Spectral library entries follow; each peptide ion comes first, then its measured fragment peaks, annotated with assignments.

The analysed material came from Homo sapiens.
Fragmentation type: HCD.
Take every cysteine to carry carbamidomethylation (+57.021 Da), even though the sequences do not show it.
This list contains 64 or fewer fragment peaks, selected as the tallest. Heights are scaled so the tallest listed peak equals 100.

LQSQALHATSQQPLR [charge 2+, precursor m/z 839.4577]
110.072 39 Imm-H
110.078 5
129.103 6
136.077 4
141.247 5
147.454 4
155.559 4
158.777 4
169.376 5
175.120 8 y1
188.960 5
209.103 7 internal-HA
215.274 5
216.099 12 internal-QS
223.156 11 internal-LH-CO
242.151 11 b2
244.093 12
251.151 16 internal-LH
287.137 16 internal-SQA
385.257 27 y3
396.202 10
398.168 8
404.224 9
414.215 88
480.250 8
513.314 8 y4
533.269 27
597.215 9
623.346 7
661.362 11
668.082 7
728.407 16 y6
808.437 36
809.431 9
829.457 51 y7
900.488 71 y8
946.896 16
947.403 26
975.723 8
988.989 8
1037.551 100
1038.537 46
1039.562 9
1150.637 42 y10
ID confidence: 99%

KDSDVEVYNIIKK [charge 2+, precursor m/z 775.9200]
110.071 8
120.081 5
129.093 5
129.102 100 y1-H2O
130.086 6 y1-NH3
136.075 25 Imm-Y
136.084 4
147.112 18 y1
156.076 4
157.133 6
169.097 4
175.118 7
185.128 8
185.164 27
199.180 9 internal-II-CO
201.124 4
213.160 8
217.137 18
226.117 17 b2-H2O
227.174 6 internal-II
242.186 5 internal-IK
244.128 11 b2
249.123 7
257.196 5 y2-H2O
258.145 4
268.166 7
275.208 36 y2
277.118 7
278.114 5 internal-YN
279.133 27
288.203 10
291.219 4
306.787 4
328.187 4 internal-VEV
353.219 4
388.291 19 y3
428.181 5 b4-H2O
446.185 8 b4
561.332 16
562.342 7
576.393 5
579.148 10
618.289 6
645.716 5
654.870 6
657.282 7 b6-NH3
674.295 7 b6
767.406 18 p-NH3^2
773.368 6 b7
778.480 9 y6
877.556 9 y7
927.357 6
1006.587 28 y8
1050.474 11 b9
1105.650 11 y9
1163.545 11 b10
1164.572 11
1252.543 6
1276.630 10 b11
1294.683 32
1307.724 10 y11
1398.601 6
1422.739 23 y12
1440.787 6
ID confidence: 90%

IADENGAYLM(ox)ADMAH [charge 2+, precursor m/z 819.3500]
110.071 16 Imm-H
120.081 29
129.102 13
136.075 44 Imm-Y
143.118 8
145.564 8
156.076 62 y1
157.133 25 a2
160.514 8
175.119 19
185.092 13
185.128 45 b2
185.165 62
187.072 11 internal-AD
199.180 23
209.427 10
213.086 27
213.160 19
214.118 12
215.140 10
226.082 9
227.116 12 y2
227.175 15
242.185 10
243.132 12
245.078 20 internal-DE
253.117 13
277.118 16
299.059 13
300.155 59 b3
303.097 13
310.464 10
358.155 14 y3
359.119 12 internal-DEN
376.149 17
444.220 18
445.216 14
457.252 15
532.242 23
543.234 14
544.219 42 y5
691.254 63 y6
718.304 15
721.262 17
740.333 48
804.336 85 y7
898.927 15
903.403 18 y8-CH4SO
967.392 100 y8
968.413 24
974.441 16 y9-CH4SO
1038.438 19 y9
1078.437 21
1095.461 43 y10
1169.563 15
1193.532 27
1194.554 17
1209.503 20 y11
ID confidence: 99%

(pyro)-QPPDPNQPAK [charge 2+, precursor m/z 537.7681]
120.083 2
129.104 4 y1-H2O
130.089 3 y1-NH3
141.104 3 internal-PA-CO
147.115 9 y1
149.047 1
167.058 4
167.084 6
169.100 2 internal-PA
181.100 41 a2
185.095 16 internal-PD-CO
209.095 51 b2
212.107 7 internal-PN
213.090 50 internal-PD
218.153 4 y2
223.067 1
229.133 3
239.098 2
263.106 2
281.055 3
297.195 1 y3-H2O
299.066 21
301.063 5
306.148 4 b3
315.207 37 y3
323.140 3
340.167 17 internal-PNQ
344.981 2
359.033 2
375.170 2
415.043 4
416.044 5
417.040 2
421.179 5 b4
424.190 2 internal-PDPN
425.257 5 y4-H2O
426.241 8 y4-NH3
433.729 5 y8^2
443.271 4 y4
508.260 3 internal-PNQPA
526.268 1
535.222 2
552.249 7 internal-PDPNQ
557.313 4 y5
568.283 3
637.343 6 y6-NH3
654.367 100 y6
760.334 3 b7
769.394 14 y7
779.374 2
849.428 3 y8-NH3
866.450 32 y8
ID confidence: 99%

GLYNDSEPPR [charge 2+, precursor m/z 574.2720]
110.072 2
119.049 4
129.102 15
130.086 2
136.076 100 Imm-Y
143.118 30 a2
147.113 2
171.113 7 b2
175.119 16 y1
213.124 2
230.077 2 internal-ND
233.092 5
235.144 17
240.133 2
244.165 5
249.158 2
250.117 4 internal-YN-CO
258.144 4
261.086 5
263.138 5
272.171 8 y2
278.112 12 internal-YN
289.153 2
334.175 4 b3
336.126 2
351.213 4 y3-H2O
352.198 7 y3-NH3
363.139 6
369.224 78 y3
376.116 4
393.141 9 internal-YND
403.196 2
445.134 2
448.230 4
466.251 2
476.225 4
480.251 2 y4-H2O
489.220 4 y8^2
498.265 10 y4
511.335 2
546.220 2 b5-NH3
547.291 2
560.865 5
565.266 2 p-H2O^2
565.765 2 p-H2O^2 M+1
567.287 1 y5-H2O
585.298 46 y5
598.369 2
615.239 1
663.319 2
678.849 2
682.305 2
700.325 41 y6
727.877 2
728.382 6
728.870 2
797.335 8 y7-NH3
814.367 64 y7
816.385 2
825.336 2
873.412 2
960.411 7 y8-NH3
977.432 32 y8
988.409 2
ID confidence: 99%

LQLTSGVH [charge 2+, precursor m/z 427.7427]
110.073 27 Imm-H
120.083 3
128.083 4
129.104 7
131.119 47
131.129 2
136.077 2
145.034 2
145.099 2
156.078 100 y1
158.094 2
159.078 2
171.151 2
175.121 4
197.131 4
201.124 2
201.404 2
203.130 3
208.099 11
208.955 88
214.157 7 a2
221.106 4
224.141 2 b2-H2O
225.125 27 b2-NH3
228.100 4
242.152 69 b2
244.168 2
249.100 9
250.991 2
253.144 3
255.148 9 y2
267.111 3
276.935 2
312.170 10 y3
317.184 2
318.925 25
345.177 2
355.237 3 b3
359.034 2
359.196 4 internal-LTSG
359.243 2
362.194 11 y7-H2O^2
362.700 2
369.126 2
381.193 2 y4-H2O
399.203 30 y4
430.271 3
440.255 7
458.265 7
472.332 3
473.334 4
482.238 3 y5-H2O
500.252 42 y5
531.294 2
558.324 2
568.312 2
585.415 4
586.416 13
595.325 14 y6-H2O
597.342 2
613.337 92 y6
724.370 28 y7-NH3
741.394 6 y7
776.814 2
ID confidence: 99%